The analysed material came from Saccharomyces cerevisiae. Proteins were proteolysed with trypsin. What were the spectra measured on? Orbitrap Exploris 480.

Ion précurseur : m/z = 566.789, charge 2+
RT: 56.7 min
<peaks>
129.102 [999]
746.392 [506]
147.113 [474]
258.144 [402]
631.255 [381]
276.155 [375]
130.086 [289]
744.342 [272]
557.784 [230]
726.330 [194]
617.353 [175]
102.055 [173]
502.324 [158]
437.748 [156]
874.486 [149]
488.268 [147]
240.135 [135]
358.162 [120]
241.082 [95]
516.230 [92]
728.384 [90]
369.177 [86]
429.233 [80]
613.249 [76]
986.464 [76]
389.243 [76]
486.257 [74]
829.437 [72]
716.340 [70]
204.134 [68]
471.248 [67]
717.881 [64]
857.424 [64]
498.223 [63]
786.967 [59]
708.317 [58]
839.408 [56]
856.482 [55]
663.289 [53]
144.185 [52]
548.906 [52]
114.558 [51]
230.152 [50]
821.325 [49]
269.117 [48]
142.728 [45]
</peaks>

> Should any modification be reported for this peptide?
Modified: yes (formylation on the N-terminus).

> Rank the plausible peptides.
(+27.99)-ETKEDLIEK
Reliability: strong, 90%
Close rivals: none in contention

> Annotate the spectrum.
immonium E 102.055 | y1-18 129.102 | y1-17 130.086 | y1 147.113 | internal TK 230.152 | b2-18 241.082 | y2-18 258.144 | y2 276.155 | internal EDL 358.162 | b3-18 369.177 | y3 389.243 | y7-17^2 429.233 | y7^2 437.748 | internal EDLI 471.248 | internal KEDL 486.257 | y8^2 488.268 | b4-18 498.223 | y4 502.324 | b4 516.230 | precursor-18^2 557.784 | b5-18 613.249 | y5 617.353 | b5 631.255 | a6 716.340 | b6-18 726.330 | y6-18 728.384 | b6 744.342 | y6 746.392 | b7-18 839.408 | y7-18 856.482 | b7 857.424 | y7 874.486 | b8 986.464

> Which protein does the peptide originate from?
D-lactate dehydrogenase [cytochrome] 1, mitochondrial (DLD1, P32891), residues 68 to 76.